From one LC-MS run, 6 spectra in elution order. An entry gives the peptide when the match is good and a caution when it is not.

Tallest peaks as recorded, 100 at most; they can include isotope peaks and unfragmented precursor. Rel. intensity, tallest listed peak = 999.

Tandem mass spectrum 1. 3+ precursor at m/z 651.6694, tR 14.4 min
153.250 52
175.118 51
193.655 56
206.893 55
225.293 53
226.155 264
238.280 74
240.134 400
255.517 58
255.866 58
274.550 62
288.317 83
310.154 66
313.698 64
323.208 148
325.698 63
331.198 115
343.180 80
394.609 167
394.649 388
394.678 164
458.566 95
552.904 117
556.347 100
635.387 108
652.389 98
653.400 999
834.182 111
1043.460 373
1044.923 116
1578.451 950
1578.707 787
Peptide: EKPKDSNEDEKPPKPSK
Confidence in the match: 90%
Close rivals: n/a
Annotation: 653.400 y6 | 240.134 b2-H2O | 1043.460 b9 | 323.208 int. KPP | 331.198 y3 | 635.387 y6-H2O | 556.347 y5 | 343.180 b6++

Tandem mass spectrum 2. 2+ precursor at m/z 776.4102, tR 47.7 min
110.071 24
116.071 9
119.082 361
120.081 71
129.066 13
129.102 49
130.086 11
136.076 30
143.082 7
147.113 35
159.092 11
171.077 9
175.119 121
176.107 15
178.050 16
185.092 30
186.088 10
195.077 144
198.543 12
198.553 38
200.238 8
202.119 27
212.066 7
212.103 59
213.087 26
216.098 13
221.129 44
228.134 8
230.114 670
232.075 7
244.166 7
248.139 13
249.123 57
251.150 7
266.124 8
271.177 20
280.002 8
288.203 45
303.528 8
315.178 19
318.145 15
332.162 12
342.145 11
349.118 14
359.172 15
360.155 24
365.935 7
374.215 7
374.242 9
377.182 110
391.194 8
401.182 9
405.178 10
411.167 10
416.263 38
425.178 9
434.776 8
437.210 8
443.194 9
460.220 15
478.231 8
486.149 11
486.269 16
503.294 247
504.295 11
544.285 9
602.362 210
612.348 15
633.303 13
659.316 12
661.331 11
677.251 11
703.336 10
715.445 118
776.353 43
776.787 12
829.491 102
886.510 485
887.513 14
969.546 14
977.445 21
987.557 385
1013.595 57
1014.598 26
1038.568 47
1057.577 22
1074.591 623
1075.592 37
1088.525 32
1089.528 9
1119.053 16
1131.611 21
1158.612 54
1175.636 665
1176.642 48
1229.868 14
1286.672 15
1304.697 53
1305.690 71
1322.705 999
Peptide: TQFTSTGNLVSQIR
Confidence in the match: 99%
Close rivals: n/a
Annotation: 1322.705 y12 | 230.114 b2 | 1175.636 y11 | 1074.591 y10 | 886.510 y8 | 987.557 y9 | 503.294 y4 | 602.362 y5 | 175.119 y1 | 715.445 y6 | 377.182 b3 | 829.491 y7 | 120.081 imm F | 1305.690 y12-NH3 | 212.103 b2-H2O | 249.123 int. FT | 1158.612 y11-NH3 | 1304.697 y12-H2O | 1176.642 y11 isotope | 288.203 y2 | 221.129 int. FT-CO | 416.263 y3 | 1075.592 y10 isotope | 202.119 a2 | 213.087 b2-NH3 | 360.155 b3-NH3 | 271.177 y2-NH3 | 486.269 y4-NH3 | 460.220 b4-H2O | 359.172 b3-H2O | 969.546 y9-H2O | 887.513 y8 isotope | 216.098 int. SQ | 504.295 y4 isotope | 478.231 b4 | 228.134 int. NL

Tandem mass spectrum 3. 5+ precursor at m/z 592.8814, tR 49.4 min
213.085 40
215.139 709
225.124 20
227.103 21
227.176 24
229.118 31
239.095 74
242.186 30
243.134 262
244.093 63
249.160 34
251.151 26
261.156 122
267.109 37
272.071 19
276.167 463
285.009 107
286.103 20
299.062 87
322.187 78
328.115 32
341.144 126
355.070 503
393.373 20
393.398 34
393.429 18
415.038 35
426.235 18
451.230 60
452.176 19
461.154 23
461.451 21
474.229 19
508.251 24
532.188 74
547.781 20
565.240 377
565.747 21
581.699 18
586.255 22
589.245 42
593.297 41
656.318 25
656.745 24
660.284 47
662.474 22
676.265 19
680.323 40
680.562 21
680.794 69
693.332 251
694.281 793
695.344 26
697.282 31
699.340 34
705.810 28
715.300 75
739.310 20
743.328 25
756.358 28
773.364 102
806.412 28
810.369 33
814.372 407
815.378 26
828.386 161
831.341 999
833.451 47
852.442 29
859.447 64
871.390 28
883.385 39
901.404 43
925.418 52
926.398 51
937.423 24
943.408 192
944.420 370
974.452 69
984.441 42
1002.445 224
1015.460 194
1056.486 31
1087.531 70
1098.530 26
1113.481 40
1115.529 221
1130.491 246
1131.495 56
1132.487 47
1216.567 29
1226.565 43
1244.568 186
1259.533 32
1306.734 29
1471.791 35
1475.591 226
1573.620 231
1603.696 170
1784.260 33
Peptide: LEAERDNLDSTLKDTEDALHEC[Carbamidomethyl]ETR
Confidence in the match: 90%
Close rivals: n/a
Annotation: 831.341 y6 | 694.281 y5 | 215.139 a2 | 276.167 y2 | 565.240 y4 | 944.420 y7 | 243.134 b2 | 1130.491 y9 | 1475.591 y12 | 1015.460 y8 | 1244.568 b11 | 1603.696 y13 | 828.386 b7 | 322.187 int. ALH | 680.794 y11++ | 451.230 int. ALHE | 1131.495 y9 isotope | 1226.565 b11-H2O | 267.109 int. HE | 810.369 b7-H2O | 1259.533 y10 | 229.118 int. LD | 1056.486 b9 | 242.186 int. LK | 756.358 b20+++ | 251.151 int. LH | 461.154 int. DTED | 225.124 b2-H2O | 676.265 y5-H2O

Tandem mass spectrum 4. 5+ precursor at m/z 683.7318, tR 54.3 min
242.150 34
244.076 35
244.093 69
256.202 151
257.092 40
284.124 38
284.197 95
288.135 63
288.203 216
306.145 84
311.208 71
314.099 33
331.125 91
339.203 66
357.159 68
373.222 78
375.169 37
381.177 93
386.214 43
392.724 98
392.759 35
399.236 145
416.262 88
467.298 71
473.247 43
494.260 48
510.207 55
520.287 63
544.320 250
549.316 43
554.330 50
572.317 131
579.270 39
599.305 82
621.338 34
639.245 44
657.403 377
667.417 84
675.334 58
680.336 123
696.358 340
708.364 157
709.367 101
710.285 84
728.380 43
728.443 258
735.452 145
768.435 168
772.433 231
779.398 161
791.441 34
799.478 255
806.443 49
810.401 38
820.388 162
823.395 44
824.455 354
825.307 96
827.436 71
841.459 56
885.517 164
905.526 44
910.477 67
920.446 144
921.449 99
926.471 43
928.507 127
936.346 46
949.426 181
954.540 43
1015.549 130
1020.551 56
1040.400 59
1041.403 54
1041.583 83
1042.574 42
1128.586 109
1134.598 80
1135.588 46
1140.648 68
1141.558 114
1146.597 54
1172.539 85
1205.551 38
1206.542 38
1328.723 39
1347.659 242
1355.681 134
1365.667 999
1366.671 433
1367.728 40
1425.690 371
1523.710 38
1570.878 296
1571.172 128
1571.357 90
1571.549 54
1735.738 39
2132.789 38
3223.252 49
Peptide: GQMADKDGYLSVSM[Oxidation]ADLHNPHLSYPVVSPNR
Confidence in the match: 35%
Close rivals: GQM[Oxidation]ADKDGYLSVSMADLHNPHLSYPVVSPNR, probability 25%
Annotation, assuming the first: 768.435 y7 | 779.398 y21+++ | 572.317 y5 | 473.247 y4 | 386.214 y3
Probable second peptide in the scan: IANEAHGHVGADLASLC[Carbamidomethyl]SEAALQQIR, charge 4, m/z 683.60; its peaks: 288.203 y2 | 416.262 y3 | 544.320 y4 | 657.403 y5 | 728.443 y6 | 799.478 y7 | 1015.549 y9 | 1172.539 b12

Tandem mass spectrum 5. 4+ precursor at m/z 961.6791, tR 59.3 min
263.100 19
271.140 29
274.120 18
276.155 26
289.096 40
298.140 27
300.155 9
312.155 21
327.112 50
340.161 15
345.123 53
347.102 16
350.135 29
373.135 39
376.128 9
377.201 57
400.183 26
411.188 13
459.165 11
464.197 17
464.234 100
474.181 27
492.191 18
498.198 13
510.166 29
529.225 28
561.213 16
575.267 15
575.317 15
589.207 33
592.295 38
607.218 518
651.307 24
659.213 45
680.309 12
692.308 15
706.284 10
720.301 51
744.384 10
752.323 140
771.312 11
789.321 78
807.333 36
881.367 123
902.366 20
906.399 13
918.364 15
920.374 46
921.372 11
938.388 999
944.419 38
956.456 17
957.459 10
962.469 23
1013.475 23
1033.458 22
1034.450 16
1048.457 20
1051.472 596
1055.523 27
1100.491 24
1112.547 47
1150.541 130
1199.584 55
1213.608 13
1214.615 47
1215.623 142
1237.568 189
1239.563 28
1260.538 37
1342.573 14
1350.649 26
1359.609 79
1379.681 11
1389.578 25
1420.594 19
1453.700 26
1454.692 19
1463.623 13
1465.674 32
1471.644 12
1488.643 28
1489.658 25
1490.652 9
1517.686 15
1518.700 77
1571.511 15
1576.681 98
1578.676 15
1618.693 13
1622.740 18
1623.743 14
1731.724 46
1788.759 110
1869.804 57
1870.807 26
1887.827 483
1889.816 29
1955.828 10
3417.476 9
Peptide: GVNEEC[Carbamidomethyl]SGPGLHPQNPDVPC[Carbamidomethyl]SFDLSVLGEC[Carbamidomethyl]QSTEK
Confidence in the match: 99%
Close rivals: n/a
Annotation: 938.388 y8 | 1051.472 y9 | 607.218 int. PC[Carbamidomethyl]SFD | 1887.827 b18 | 1237.568 y11 | 752.323 y6 | 1150.541 y10 | 881.367 y7 | 1788.759 b17 | 464.234 y4 | 1576.681 b15 | 377.201 y3 | 1869.804 b18-H2O | 345.123 int. PC[Carbamidomethyl]S | 720.301 int. PC[Carbamidomethyl]SFDL | 327.112 int. PC[Carbamidomethyl]S-H2O | 920.374 y8-H2O | 289.096 int. C[Carbamidomethyl]Q | 373.135 int. NEE | 944.419 b18++ | 592.295 y5 | 1465.674 y13 | 350.135 int. SFD | 271.140 b3 | 510.166 int. C[Carbamidomethyl]SFD | 529.225 b5 | 276.155 y2 | 1350.649 y12 | 400.183 b4 | 1870.807 b18-H2O isotope | 651.307 int. PQNPDV | 1033.458 y9-H2O | 312.155 int. PDV | 492.191 int. PC[Carbamidomethyl]SF | 347.102 int. GEC[Carbamidomethyl] | 575.267 y5-NH3 | 340.161 int. PQN | 921.372 y8-H2O isotope | 376.128 int. C[Carbamidomethyl]QS | 300.155 int. LGE

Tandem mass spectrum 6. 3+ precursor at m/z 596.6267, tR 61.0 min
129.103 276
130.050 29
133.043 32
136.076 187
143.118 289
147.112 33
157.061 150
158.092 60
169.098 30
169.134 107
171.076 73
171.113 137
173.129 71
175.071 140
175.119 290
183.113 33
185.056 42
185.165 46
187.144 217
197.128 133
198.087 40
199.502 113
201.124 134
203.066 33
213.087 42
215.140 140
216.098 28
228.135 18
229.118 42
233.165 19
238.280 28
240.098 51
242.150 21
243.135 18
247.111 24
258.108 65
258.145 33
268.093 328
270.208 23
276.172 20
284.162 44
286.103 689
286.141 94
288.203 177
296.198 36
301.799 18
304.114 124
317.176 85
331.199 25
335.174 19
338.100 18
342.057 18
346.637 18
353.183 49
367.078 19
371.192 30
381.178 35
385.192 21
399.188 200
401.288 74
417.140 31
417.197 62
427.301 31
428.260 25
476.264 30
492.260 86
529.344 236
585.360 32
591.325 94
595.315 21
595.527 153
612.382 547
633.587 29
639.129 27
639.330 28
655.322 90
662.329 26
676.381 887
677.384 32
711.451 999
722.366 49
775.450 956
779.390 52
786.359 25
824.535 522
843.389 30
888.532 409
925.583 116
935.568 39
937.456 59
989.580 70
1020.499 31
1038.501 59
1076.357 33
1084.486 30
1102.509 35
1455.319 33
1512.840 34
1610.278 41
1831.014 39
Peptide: GLDLSTVTGTGMYGM[Oxidation]IR
Confidence in the match: 65%
Close rivals: GLDLSTVTGTGM[Oxidation]YGMIR, probability 25%
Annotation, assuming the first: 175.119 y1 | 143.118 a2 | 136.076 imm Y | 288.203 y2 | 171.113 b2 | 286.141 b3 | 591.325 y5-CH4SO | 655.322 y5 | 492.260 y4 | 158.092 y1-NH3 | 937.456 y9-CH4SO | 1038.501 y10-CH4SO | 779.390 y7-CH4SO | 722.366 y6-CH4SO | 1102.509 y10 | 258.145 a3 | 1084.486 y10-H2O | 843.389 y7 | 786.359 y6 | 428.260 y4-CH4SO
Probable second peptide in the scan: DSTLVM[Oxidation]QLLR, charge 2, m/z 596.32; its peaks: 203.066 b2 | 304.114 b3 | 401.288 y3 | 417.197 b4 | 529.344 y4 | 676.381 y5 | 775.450 y6 | 888.532 y7 | 989.580 y8

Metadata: The sample comes from Schistosoma mansoni. Adult worms perfused from mice at 45 days, fixed in RNAlater, microdissected; sonicated, RapiGest denaturation, reduction/alkylation, trypsin digestion; nano-LC-MS/MS DDA on Q Exactive HF, Orbitrap Fusion (CID/HCD) or Q Exactive (geLC). Recorded for this sample: material: esophageal fragment; time: adult, 45 days after mouse infection. Cleaved with trypsin.